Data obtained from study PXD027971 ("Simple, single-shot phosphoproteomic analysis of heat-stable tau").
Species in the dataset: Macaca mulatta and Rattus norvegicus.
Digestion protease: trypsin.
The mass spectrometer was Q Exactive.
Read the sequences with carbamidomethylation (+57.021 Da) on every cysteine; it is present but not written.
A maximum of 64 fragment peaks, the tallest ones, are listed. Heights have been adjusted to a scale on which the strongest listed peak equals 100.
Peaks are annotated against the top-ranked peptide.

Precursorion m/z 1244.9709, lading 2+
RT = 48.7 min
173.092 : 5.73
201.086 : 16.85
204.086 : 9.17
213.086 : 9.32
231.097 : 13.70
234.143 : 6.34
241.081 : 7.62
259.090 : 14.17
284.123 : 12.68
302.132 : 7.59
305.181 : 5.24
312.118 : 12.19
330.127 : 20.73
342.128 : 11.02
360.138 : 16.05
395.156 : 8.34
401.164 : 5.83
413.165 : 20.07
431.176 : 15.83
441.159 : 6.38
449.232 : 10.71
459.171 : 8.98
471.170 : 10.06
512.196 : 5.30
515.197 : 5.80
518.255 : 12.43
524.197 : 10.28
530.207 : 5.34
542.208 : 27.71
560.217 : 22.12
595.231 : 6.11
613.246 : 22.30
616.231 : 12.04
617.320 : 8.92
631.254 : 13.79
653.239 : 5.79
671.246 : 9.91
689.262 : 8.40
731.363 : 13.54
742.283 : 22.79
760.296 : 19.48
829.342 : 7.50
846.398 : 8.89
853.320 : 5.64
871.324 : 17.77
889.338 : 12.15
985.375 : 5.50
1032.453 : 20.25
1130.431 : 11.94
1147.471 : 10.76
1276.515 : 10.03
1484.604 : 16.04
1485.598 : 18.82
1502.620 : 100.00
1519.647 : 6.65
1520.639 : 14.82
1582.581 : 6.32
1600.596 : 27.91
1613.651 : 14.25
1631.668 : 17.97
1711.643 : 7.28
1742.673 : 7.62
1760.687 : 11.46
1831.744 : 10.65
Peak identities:
234.143,y2 +SK
305.181,y3 +A
449.232,y5 +GS
616.231,y6 +S[Phospho]
829.342,y8 +NV
1130.431,y11 +GED
1600.596,y15
201.086,b2 +AE
302.132,b3 +T
431.176,b4 +E
560.217,b5 +E
631.254,b6 +A
760.296,b7 +E
889.338,b8 +E
518.255,y6-H3PO4
617.320,y7-H3PO4
731.363,y8-H3PO4
846.398,y9-H3PO4
1032.453,y11-H3PO4
1147.471,y12-H3PO4
1276.515,y13-H3PO4
1502.620,y15-H3PO4
1582.581,y15-H2O
1631.668,y16-H3PO4
1760.687,y17-H3PO4
1831.744,y18-H3PO4
284.123,b3-H2O
413.165,b4-H2O
542.208,b5-H2O
613.246,b6-H2O
742.283,b7-H2O
871.324,b8-H2O
173.092,a2
213.086,int. ET-H2O
231.097,int. ET
241.081,int. EE-H2O
259.090,int. EE
312.118,int. EEA-H2O
330.127,int. EEA
342.128,int. ETE-H2O
360.138,int. ETE
459.171,int. EEAE
471.170,int. PEED
ID: AETEEAEEPEEDGEDNVS[Phospho]GSASK
Probability correct: 95%
Other contenders: none in contention
Mods: phosphorylation on S18; Backbone bonds with an ion: 13 of 22; Source protein: Microtubule-associated protein 1B (Map1b, P15205); Species: Rattus norvegicus; Observed mass: 2487.927 Da